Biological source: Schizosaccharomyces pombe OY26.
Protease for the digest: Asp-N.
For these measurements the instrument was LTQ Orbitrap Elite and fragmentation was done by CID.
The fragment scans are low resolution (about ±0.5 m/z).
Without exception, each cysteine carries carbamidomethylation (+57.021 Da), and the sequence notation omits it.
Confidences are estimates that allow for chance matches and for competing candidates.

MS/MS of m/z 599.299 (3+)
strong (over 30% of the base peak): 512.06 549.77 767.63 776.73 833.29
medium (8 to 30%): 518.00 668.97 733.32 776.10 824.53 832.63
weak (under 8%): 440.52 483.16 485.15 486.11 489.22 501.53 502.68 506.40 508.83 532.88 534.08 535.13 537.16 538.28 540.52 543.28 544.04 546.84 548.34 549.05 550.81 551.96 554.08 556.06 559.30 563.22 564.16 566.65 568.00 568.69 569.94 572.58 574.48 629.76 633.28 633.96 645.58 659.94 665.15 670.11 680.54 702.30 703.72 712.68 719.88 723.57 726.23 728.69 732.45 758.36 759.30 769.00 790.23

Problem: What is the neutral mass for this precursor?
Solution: Applying (m/z − 1.00728) × 3 yields 1794.875 Da.

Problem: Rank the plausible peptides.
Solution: {"DKKNGAYTGENSAQSLI": 0.99}

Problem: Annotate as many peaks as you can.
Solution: 543.28 -> b5+; 633.28 -> b12++; 668.97 -> b13++; 733.32 -> b14++; 518.00 -> b15+++; 833.29 -> b16++; 776.73 -> b15++ or y15++

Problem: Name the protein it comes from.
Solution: Triosephosphate isomerase (tpi1, P07669), residues 68 to 84.